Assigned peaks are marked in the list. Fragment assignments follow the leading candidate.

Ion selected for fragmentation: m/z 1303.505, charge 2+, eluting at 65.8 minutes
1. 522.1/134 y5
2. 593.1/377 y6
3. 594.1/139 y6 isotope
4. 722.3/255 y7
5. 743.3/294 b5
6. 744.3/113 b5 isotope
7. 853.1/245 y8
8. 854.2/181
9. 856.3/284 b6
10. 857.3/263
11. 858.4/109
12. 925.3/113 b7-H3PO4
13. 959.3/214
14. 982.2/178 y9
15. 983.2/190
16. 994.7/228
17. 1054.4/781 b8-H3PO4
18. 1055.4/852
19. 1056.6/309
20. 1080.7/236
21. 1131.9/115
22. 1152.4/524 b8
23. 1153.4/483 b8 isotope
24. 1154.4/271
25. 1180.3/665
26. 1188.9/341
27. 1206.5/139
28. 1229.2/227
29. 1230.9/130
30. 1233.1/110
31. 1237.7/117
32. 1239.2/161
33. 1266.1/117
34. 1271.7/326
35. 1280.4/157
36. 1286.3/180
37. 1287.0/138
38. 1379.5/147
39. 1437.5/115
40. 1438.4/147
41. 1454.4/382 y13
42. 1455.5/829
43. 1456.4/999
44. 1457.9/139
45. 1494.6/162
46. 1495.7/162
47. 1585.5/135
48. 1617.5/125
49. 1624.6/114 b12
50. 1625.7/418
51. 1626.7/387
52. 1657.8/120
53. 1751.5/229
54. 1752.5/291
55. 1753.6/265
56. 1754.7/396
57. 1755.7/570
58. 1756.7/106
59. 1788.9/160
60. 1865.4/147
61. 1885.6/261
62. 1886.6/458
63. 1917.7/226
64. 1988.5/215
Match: [TMT6plex]-AGEQQLS[Phospho]EPEDMEMEAGDTDD, 99%
Modified residues: a TMT 6/10/11-plex tag on the N-terminus and phosphorylation on S7
Monoisotopic mass: 2604.9924 Da
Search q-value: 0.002
From protein: Ubiquitin carboxyl-terminal hydrolase 7 (USP7, Q93009)
Species: Homo sapiens
Neutral mass: 2604.995 Da
Peptide ends: one end was not made by the enzyme
Order not fixed by the main ion series: A1-Q5, S7-E8, P9-M12, G17-D21

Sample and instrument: Species of origin: Homo sapiens. Sample details: strain: HEK293T; material: cells; extract: phosphopeptide enrichment (Fe-NTA); fraction: 1. Peptides were produced with trypsin as the protease. MS instrument: Orbitrap Fusion Lumos | fragmentation: CID. The fragment scans are low resolution (about ±0.5 m/z).